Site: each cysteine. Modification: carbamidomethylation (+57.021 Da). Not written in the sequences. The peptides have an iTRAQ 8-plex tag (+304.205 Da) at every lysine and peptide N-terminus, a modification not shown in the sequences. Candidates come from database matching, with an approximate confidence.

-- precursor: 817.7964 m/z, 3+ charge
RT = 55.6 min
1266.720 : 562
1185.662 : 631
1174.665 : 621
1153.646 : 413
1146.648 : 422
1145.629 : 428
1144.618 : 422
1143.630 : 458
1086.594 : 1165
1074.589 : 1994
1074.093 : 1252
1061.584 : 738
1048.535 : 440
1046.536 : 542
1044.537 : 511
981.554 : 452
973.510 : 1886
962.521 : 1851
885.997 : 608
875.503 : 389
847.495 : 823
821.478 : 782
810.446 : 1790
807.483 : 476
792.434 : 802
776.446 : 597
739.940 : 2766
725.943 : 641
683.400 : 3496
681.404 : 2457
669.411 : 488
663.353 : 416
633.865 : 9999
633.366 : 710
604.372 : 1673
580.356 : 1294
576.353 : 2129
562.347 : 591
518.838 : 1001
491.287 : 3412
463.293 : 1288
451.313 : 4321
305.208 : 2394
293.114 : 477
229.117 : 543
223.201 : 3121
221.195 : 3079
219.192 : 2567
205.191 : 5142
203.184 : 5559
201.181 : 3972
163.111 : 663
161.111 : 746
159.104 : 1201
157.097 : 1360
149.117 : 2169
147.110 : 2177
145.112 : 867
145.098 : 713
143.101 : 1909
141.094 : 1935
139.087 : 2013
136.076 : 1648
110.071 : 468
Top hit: WLKDDVLYETEK
Assignment confidence: 99%
Molecular formula: C92[13C]21H179N24[15N]3O32
Calculated monoisotopic mass: 2450.3825 Da
Precursor mass error: -6.2 ppm
Share of listed intensity explained: 45%
Bonds covered: 11 of 11
Residues the ladder does not order: none
Interpreted peaks: 136.076 [Y immonium], 293.114 [YE internal], 451.313 [y1], 463.293 [a1], 491.287 [b1], 518.838 [b3^2+], 562.347 [y2-18], 576.353 [b4^2+], 580.356 [y2], 604.372 [b2], 633.865 [b5^2+], 663.353 [KDD internal], 681.404 [y3], 683.400 [b6^2+], 739.940 [b7^2+], 776.446 [LKDD internal], 792.434 [y4-18], 810.446 [y4], 821.478 [b8^2+], 885.997 [b9^2+], 973.510 [y5], 1086.594 [y6], 1185.662 [y7], 1266.720 [b5]

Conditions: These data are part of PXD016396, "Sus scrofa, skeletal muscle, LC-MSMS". Origin (species): Sus scrofa domesticus. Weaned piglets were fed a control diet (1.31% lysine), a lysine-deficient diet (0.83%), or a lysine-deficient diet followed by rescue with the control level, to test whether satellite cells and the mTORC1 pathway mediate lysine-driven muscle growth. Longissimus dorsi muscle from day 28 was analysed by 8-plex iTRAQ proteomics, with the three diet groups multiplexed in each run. Experimental condition: run type: fraction series; strain: Duroc x Landrace x Large White crossbred; material: longissimus dorsi skeletal muscle; multiplexed diets: control (1.31% lysine), lysine deficiency (0.83% lysine), lysine rescue, pooled reference; fraction: 10. The protein sample was treated with trypsin for digestion. The peptide ions were fragmented by HCD; the mass spectrometer was Orbitrap Fusion.